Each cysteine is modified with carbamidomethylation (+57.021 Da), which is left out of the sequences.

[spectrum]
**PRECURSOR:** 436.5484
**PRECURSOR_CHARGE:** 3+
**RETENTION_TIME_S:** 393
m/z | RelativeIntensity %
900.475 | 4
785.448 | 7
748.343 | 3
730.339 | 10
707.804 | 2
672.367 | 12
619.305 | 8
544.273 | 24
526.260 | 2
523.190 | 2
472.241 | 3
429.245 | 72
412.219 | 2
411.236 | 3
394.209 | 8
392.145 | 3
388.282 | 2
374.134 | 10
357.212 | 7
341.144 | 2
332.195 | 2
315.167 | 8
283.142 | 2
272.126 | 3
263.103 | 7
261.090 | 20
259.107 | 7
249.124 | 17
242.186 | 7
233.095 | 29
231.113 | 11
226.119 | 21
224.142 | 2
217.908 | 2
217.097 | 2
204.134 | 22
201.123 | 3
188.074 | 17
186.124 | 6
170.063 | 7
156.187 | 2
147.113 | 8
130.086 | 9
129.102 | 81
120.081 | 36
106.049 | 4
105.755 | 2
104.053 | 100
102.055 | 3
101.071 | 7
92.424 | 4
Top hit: MEFDLKDPQGK (confidence 99%)
PTMs: none | Intensity explained: 82% | Cleavages seen: 9 of 10 | Protein match: Bifunctional DNA-directed RNA polymerase subunit beta-beta' (rpoBC, O25806) | Protein's organism: Helicobacter pylori
What each peak is: Imm-Q (101.071); Imm-E (102.055); Imm-M (104.053); Imm-F (120.081); y1-H2O (129.102); y1-NH3 (130.086); y1 (147.113); y2-H2O (186.124); y2 (204.134); internal PQ (226.119); a2 (233.095); internal LK (242.186); b2 (261.090); internal FD (263.103); internal PQG (283.142); y3-NH3 (315.167); y3 (332.195); internal DPQ (341.144); internal DLK (357.212); internal EFD-H2O (374.134); internal EFD (392.145); y4-H2O (411.236); y4-NH3 (412.219); y4 (429.245); internal DLKD (472.241); b4 (523.190); y5-H2O (526.260); y5 (544.273); y6 (672.367); y7 (785.448); y8 (900.475)

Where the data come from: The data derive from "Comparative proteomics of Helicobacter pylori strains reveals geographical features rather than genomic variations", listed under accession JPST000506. Sample details: organism: Helicobacter pylori. The sample was digested using trypsin.